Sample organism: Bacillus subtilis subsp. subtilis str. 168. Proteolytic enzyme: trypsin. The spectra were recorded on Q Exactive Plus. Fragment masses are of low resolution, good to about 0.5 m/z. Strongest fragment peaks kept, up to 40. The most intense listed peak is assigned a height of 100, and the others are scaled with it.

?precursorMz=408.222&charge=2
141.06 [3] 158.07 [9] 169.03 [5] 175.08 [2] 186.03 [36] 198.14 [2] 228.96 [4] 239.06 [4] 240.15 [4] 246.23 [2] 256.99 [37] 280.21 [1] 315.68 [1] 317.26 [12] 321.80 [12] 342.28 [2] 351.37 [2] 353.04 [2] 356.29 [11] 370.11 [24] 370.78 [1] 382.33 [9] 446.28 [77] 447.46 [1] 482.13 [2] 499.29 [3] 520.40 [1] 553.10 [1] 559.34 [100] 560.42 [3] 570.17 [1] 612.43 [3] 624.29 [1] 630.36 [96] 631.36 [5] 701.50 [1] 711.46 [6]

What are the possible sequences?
{"NAAIEAAR": 0.99}

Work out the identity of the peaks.
158.07 = a2 or y1-NH3, 169.03 = b2-NH3, 186.03 = b2, 239.06 = b3-H2O, 246.23 = y2, 256.99 = b3, 317.26 = y3, 351.37 = y7++, 370.11 = b4, 446.28 = y4, 447.46 = y4 13C, 499.29 = b5, 559.34 = y5, 560.42 = y5 13C, 612.43 = y6-H2O, 630.36 = y6, 631.36 = y6 13C

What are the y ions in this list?
y2, y3, y4, y5, y6 and y7.